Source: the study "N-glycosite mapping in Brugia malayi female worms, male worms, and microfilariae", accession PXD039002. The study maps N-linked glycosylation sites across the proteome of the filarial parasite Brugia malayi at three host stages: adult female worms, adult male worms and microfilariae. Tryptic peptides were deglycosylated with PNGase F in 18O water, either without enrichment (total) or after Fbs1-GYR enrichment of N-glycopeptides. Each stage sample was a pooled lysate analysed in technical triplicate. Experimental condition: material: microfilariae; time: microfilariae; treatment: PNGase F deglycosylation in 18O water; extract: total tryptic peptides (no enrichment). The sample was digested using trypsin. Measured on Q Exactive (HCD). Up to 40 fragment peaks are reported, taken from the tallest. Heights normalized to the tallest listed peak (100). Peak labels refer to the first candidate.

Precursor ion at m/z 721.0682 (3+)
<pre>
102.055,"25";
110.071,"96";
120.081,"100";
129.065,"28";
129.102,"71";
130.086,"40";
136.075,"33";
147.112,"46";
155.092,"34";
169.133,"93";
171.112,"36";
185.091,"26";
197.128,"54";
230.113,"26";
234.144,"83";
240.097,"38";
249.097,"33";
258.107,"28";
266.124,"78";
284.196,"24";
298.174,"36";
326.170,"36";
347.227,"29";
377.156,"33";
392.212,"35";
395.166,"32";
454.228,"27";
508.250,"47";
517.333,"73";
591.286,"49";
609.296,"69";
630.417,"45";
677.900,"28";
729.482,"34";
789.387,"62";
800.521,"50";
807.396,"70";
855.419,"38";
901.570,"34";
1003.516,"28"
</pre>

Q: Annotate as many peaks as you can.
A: y1+ +K = 147.112 | y2+ +S = 234.144 | y3+ +I = 347.227 | y5+ +GL = 517.333 | y6+ +L = 630.417 | y7+ +V = 729.482 | y8+ +A = 800.521 | y9+ +T = 901.570 | y13++ = 677.900 | b2+ +HQ = 266.124 | b3+ +E = 395.166 | b4+ +I = 508.250 | b5+ +T = 609.296 | b7+ +PT = 807.396 | b9+ +PV = 1003.516 | y1-H2O+ = 129.102 | y1-NH3+ = 130.086 | b2-NH3+ = 249.097 | b3-H2O+ = 377.156 | b5-H2O+ = 591.286 | b7-H2O+ = 789.387 | internal PV-CO = 169.133 | internal AV = 171.112 | internal PV = 197.128 | internal QT = 230.113 | internal QE-H2O = 240.097 | internal QE = 258.107 | internal AVL = 284.196 | internal TPV = 298.174 | internal PVE = 326.170 | internal PVEQ = 454.228 | imm(E) = 102.055 | imm(H) = 110.071

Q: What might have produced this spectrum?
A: HQEITPTPVEQTAVLGLISK [confident, 99%]

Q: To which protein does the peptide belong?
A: Bm16928 (Bm16928, A0A0K0J2L4), residues 67 to 86.

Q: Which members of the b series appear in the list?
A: b2, b3, b4, b5, b7 and b9.

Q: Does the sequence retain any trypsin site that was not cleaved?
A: No, none.

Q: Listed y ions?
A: y1, y2, y3, y5, y6, y7, y8, y9 and y13.